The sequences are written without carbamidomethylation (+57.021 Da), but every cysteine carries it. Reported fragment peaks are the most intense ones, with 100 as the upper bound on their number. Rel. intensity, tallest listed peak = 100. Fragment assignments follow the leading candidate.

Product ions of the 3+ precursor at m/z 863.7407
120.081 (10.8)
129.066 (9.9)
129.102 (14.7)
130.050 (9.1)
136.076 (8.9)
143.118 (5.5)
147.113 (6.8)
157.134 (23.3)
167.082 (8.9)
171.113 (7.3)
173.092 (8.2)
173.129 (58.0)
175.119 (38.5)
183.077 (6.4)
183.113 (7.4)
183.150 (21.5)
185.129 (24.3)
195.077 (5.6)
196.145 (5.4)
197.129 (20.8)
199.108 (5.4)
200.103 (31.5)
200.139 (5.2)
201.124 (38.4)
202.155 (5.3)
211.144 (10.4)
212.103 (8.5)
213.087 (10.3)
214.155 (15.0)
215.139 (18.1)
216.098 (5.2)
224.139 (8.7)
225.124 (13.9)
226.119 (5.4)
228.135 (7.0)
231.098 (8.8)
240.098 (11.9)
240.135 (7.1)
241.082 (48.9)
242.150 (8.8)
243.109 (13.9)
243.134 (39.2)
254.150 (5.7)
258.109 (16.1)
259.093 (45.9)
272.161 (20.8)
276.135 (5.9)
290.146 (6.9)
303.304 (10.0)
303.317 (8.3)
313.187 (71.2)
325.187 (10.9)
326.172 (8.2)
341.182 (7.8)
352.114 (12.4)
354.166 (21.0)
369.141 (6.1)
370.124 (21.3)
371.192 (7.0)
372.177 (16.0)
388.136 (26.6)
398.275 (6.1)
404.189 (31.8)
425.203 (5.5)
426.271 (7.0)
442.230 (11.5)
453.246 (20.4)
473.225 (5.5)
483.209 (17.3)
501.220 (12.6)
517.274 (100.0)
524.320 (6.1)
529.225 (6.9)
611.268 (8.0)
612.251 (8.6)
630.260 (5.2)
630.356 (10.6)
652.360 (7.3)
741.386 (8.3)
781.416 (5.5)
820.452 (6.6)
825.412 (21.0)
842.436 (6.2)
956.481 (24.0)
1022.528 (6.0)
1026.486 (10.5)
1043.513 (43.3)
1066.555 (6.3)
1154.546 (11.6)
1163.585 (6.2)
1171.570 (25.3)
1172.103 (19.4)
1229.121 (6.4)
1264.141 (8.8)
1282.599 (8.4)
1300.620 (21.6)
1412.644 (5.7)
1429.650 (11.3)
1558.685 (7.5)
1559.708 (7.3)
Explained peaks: none made
Match: none found
Observed mass: 2588.200 Da

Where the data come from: Biological source: Mus musculus. The sample: strain: C57BL/6J; material: isolated lung alveolar type 2 cells; genotype: wild type (WT/CreERT). enzyme=trypsin. MS instrument: Q Exactive HF | fragmentation: HCD.